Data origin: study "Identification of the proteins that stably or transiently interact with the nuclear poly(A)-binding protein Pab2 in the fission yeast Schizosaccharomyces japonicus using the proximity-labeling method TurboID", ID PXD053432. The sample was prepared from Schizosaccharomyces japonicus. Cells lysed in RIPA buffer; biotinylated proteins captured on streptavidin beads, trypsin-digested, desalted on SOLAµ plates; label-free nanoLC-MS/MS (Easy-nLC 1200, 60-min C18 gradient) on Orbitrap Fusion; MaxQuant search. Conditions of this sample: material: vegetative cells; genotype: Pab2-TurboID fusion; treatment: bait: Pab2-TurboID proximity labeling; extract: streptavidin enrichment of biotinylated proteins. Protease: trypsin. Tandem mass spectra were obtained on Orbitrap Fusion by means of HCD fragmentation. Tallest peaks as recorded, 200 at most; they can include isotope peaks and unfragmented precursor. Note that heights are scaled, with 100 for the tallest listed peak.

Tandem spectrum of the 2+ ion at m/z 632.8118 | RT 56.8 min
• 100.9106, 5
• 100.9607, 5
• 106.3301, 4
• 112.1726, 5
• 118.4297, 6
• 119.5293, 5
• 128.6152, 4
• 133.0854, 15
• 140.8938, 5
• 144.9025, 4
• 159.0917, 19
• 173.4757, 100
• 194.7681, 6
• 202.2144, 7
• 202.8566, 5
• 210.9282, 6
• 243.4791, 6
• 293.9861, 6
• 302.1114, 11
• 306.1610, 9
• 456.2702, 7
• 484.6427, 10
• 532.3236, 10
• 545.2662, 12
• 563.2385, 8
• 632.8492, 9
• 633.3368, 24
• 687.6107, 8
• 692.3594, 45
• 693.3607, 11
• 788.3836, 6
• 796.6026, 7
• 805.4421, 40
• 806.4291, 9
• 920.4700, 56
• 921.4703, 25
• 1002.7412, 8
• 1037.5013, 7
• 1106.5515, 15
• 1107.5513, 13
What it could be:
1. SAWDLC[Carbamidomethyl]LIMR (0.99)
Modified residues: carbamidomethylation on C6; Molecular formula: C55H89N15O15S2; Matched intensity: 47%; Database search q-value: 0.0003; Taxon: Schizosaccharomyces japonicus; Precursor neutral mass: 1263.609 Da; Residues the ladder does not order: S1-A2, M9-R10
Explained peaks: 920.4700: y(7)+, 692.3594: y(5)+, 805.4421: y(6)+, 921.4703: y(7)+ iso1, 159.0917: Imm-W, 1106.5515: y(8)+, 1107.5513: y(8)+ iso1, 545.2662: y(8)-NH3++, 302.1114: int. WD, 693.3607: y(5)+ iso1, 532.3236: y(4)+, 306.1610: y(2)+